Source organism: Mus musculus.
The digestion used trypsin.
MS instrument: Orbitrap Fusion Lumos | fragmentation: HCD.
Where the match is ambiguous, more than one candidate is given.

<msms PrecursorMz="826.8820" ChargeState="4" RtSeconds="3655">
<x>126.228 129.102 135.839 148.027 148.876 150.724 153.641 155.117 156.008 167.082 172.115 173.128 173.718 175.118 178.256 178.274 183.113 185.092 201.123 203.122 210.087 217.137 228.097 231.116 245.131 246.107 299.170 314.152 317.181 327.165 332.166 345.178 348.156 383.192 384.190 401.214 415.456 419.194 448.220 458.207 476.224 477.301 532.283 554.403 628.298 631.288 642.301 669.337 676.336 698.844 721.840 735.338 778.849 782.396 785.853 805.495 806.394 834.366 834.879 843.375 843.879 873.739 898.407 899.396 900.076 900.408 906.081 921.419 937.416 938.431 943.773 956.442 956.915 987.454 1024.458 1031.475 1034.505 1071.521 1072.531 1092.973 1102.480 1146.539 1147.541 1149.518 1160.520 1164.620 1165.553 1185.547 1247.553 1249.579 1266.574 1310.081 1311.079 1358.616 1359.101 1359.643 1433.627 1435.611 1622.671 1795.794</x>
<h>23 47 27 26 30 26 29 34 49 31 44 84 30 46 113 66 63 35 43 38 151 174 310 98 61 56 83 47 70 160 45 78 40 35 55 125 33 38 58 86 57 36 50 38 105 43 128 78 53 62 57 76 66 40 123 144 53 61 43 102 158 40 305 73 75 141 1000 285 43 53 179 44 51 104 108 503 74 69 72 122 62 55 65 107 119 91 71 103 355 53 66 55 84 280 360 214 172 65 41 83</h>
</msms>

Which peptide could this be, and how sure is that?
{"GSTVMIPSYALHHDPQHWSEPEEFQPER": "99%"}

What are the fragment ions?
- int. PS-H2O, 167.082
- int. TV-CO, 173.128
- y1, 175.118
- int. TV-H2O, 183.113
- int. PS, 185.092
- int. TV, 201.123
- int. VM-CO, 203.122
- int. MI-CO, 217.137
- b3-H2O, 228.097
- int. VM, 231.116
- int. MI, 245.131
- b3, 246.107
- int. TVM-H2O, 314.152
- a4, 317.181
- b4-H2O, 327.165
- int. TVM, 332.166
- b4, 345.178
- int. PSY, 348.156
- y3-NH3, 384.190
- y3, 401.214
- int. STVM, 419.194
- a5, 448.220
- b5-H2O, 458.207
- b5, 476.224
- int. PSYALH, 669.337
- y5, 676.336
- y12^2, 785.853
- y21^3, 873.739
- y14^2, 898.407
- y22^3, 906.081
- y23^3, 943.773
- y24^3, 987.454
- y16^2, 1024.458
- y8, 1031.475
- y17^2, 1092.973
- y18^2, 1149.518
- y9, 1160.520
- y10, 1247.553
- y20^2, 1266.574
- y21^2, 1310.081
- y22^2, 1358.616
- y11, 1433.627
- y14, 1795.794

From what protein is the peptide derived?
Cytochrome P450 3A11 (Cyp3a11, Q64459), residues 392 to 419.

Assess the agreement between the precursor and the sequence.
Using the theoretical m/z of 826.8834, one obtains an error of -1.7 ppm.